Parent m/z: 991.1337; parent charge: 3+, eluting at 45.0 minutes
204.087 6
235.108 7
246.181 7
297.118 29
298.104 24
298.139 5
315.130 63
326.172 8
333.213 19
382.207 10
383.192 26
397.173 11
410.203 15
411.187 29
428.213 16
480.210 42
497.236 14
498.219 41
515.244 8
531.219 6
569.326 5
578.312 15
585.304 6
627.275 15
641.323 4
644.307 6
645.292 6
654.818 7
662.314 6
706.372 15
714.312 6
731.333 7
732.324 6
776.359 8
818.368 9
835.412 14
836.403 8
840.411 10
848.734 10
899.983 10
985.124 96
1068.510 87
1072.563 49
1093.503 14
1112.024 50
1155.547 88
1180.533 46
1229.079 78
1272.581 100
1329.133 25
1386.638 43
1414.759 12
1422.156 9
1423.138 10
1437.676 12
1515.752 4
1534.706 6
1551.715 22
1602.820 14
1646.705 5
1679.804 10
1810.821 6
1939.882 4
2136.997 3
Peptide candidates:
#1 QADLSFSSPVEMKNEKSEEEQSSASVK - very strong, 99%
Molecular formula: C123H199N33O50S
Precursor mass error: +1.0 ppm
Intensity explained: 81%
Bonds covered: 20 of 26
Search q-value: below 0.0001
Protein match: Heterogeneous nuclear ribonucleoproteins C1/C2 (Hnrnpc, Q9Z204)
Residues: 225-251
Taxon: Mus musculus
Precursor neutral mass: 2970.379 Da
Order taken from the database: P9-V10, E11-M12, S22-A24, V26-K27
What each peak is: 235.108 (internal-SF) | 246.181 (y2) | 297.118 (b3-H2O) | 298.104 (b3-NH3) | 315.130 (b3) | 326.172 (internal-PVE) | 333.213 (y3) | 410.203 (b4-H2O) | 411.187 (b4-NH3) | 428.213 (b4) | 497.236 (b5-H2O) | 498.219 (b5-NH3) | 515.244 (b5) | 578.312 (y6) | 585.304 (internal-PVEMK) | 644.307 (b6-H2O) | 645.292 (b6-NH3) | 654.818 (y12++) | 662.314 (b6) | 706.372 (y7) | 731.333 (b7-H2O) | 732.324 (b7-NH3) | 776.359 (y14++) | 818.368 (b8-H2O) | 835.412 (y8) | 840.411 (y15++) | 985.124 (p-H2O+++) | 1068.510 (y19++) | 1093.503 (y10) | 1112.024 (y20++) | 1155.547 (y21++) | 1180.533 (y11) | 1229.079 (y22++) | 1272.581 (y23++) | 1329.133 (y24++) | 1386.638 (y25++) | 1422.156 (y26++) | 1437.676 (y13) | 1534.706 (b14) | 1551.715 (y14) | 1679.804 (y15) | 1939.882 (y17) | 2136.997 (b19)

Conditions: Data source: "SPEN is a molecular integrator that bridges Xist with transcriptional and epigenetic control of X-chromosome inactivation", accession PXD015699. In terms of species, the sample is from Mus musculus. Sample details: material: nuclear extract; extract: GFP-trap immunoprecipitate. Protease for the digest: trypsin. The instrument in this experiment was Q Exactive HF-X; ions were fragmented by HCD.